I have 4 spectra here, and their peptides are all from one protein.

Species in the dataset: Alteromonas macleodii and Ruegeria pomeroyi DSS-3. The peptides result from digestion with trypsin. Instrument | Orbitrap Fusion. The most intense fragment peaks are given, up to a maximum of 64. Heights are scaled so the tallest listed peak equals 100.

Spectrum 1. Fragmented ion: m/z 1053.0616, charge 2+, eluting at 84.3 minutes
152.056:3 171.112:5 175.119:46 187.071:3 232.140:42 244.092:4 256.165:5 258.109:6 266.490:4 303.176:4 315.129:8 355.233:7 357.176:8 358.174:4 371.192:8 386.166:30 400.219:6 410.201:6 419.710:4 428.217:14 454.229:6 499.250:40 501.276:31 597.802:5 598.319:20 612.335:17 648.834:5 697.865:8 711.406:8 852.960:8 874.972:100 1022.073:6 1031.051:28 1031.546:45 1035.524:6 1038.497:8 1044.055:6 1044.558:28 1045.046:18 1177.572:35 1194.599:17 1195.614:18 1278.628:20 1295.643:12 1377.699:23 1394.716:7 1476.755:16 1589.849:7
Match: IGADAALVVTPYYNRPTQR (99%)
Annotated peaks: y1 175.12; y2 303.18; y4 501.28; y9 1194.60; y9++ 597.80; y10 1295.64; y11 1394.72; y11++ 697.87; y15++ 874.97; b2 171.11; b4 357.18; b5 428.22; b6 499.25; b7 612.34; b8 711.41; y9-NH3 1177.57; y10-NH3 1278.63; y11-NH3 1377.70; y12-NH3 1476.76; y13-NH3 1589.85; b5-H2O 410.20; a5 400.22; prec-H2O++ 1044.06; internal-AD 187.07; internal-GAD 244.09; internal-AAL 256.17; internal-ADA 258.11; internal-GADA 315.13; internal-AALV 355.23; internal-DAAL 371.19

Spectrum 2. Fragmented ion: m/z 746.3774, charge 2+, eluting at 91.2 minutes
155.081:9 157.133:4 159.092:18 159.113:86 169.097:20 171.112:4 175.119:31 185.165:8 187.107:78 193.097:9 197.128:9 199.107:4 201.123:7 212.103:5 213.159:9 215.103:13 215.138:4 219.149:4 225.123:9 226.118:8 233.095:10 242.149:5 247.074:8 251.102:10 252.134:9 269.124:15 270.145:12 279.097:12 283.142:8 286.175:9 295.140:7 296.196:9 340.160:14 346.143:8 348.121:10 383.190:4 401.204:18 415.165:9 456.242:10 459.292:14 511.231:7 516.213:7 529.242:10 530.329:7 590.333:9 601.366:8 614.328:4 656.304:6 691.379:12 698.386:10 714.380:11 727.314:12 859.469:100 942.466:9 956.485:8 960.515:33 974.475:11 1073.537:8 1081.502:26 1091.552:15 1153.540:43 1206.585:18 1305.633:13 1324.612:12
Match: SVVDMTPATMGALAK (99%)
Annotated peaks: y5 459.29; y6 590.33; y7 691.38; y9 859.47; y10 960.52; y11 1091.55; y12 1206.59; b2 187.11; b3 286.18; b4 401.20; y2-NH3 201.12; y11-H2O 1073.54; b2-H2O 169.10; b4-H2O 383.19; a2 159.11; internal-TP-CO 171.11; internal-TP 199.11; internal-VD 215.10; internal-MT 233.10; internal-GAL 242.15; internal-DM 247.07; internal-TPA-H2O 252.13; internal-TPA 270.15; internal-VDM 346.14; internal-DMT 348.12; internal-PATMGA 529.24

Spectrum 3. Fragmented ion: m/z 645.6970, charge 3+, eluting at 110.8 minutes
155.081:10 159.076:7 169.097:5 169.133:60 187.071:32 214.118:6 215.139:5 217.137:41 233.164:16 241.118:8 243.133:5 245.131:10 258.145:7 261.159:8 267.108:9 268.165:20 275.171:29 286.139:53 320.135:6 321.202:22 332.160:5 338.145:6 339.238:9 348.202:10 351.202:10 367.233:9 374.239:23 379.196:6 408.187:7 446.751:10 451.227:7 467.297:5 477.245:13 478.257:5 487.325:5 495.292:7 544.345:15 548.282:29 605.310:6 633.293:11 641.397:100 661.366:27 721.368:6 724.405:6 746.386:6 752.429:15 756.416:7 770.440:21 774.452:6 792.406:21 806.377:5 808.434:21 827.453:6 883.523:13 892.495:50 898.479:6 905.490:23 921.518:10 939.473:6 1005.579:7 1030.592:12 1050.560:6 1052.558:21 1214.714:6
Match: LMPLHEAIFIEPGLVGAK (99%)
Annotated peaks: y3 275.17; y4 374.24; y5 487.33; y6 544.35; y7 641.40; y7++ 321.20; y8 770.44; y9 883.52; y10 1030.59; y12 1214.71; b2 245.13; b6 721.37; b7 792.41; b8 905.49; b9 1052.56; y3-NH3 258.15; y8-H2O 752.43; a2 217.14; internal-PG 155.08; internal-IE-CO 215.14; internal-IF-CO 233.16; internal-IE 243.13; internal-IF 261.16; internal-HE 267.11; internal-PGL 268.17; internal-HEA-H2O 320.14; internal-HEA 338.15; internal-PLH 348.20; internal-PGLV 367.23; internal-LHEA 451.23; internal-PLHE 477.25; internal-PGLVGA 495.29; internal-PLHEA 548.28; internal-PLHEAI 661.37

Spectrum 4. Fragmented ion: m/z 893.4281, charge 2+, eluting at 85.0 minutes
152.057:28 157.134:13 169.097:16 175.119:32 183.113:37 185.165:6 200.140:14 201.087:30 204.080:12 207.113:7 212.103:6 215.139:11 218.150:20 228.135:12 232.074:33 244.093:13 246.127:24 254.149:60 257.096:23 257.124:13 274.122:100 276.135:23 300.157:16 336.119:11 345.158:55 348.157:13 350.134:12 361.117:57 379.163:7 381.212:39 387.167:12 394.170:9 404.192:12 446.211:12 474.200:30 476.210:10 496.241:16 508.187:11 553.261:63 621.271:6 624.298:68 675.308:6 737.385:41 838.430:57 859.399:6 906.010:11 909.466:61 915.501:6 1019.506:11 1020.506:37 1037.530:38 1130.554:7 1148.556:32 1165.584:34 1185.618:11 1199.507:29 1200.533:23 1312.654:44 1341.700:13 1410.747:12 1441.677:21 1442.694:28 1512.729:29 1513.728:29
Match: LC[Carbamidomethyl]AEFQQATLAGDYAK (99%)
Annotated peaks: y2 218.15; y3 381.21; y4 496.24; y5 553.26; y6 624.30; y7 737.39; y8 838.43; y9 909.47; y10 1037.53; y11 1165.58; y12 1312.65; y14 1512.73; b2 274.12; b3 345.16; b4 474.20; b5 621.27; y2-H2O 200.14; y10-H2O 1019.51; y10-NH3 1020.51; y11-NH3 1148.56; a2 246.13; internal-AE 201.09; internal-C[Carbamidomethyl]A-CO 204.08; internal-TL 215.14; internal-C[Carbamidomethyl]A 232.07; internal-AGD 244.09; internal-QQ 257.12; internal-FQ 276.14; internal-GDY 336.12; internal-AEF 348.16; internal-DYA 350.13; internal-C[Carbamidomethyl]AE 361.12; internal-FQQ 404.19; internal-AEFQ 476.21; internal-C[Carbamidomethyl]AEF 508.19; y14 M+1 1513.73

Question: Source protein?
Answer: 4-hydroxy-tetrahydrodipicolinate synthase (dapA, Q5LMK7, Ruegeria pomeroyi).

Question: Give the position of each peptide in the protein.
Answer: IGADAALVVTPYYNRPTQR (94-112), SVVDMTPATMGALAK (138-152), LCAEFQQATLAGDYAK (212-227), LMPLHEAIFIEPGLVGAK (235-252).

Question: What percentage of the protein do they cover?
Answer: Of 290 residues, they cover 68 (23%).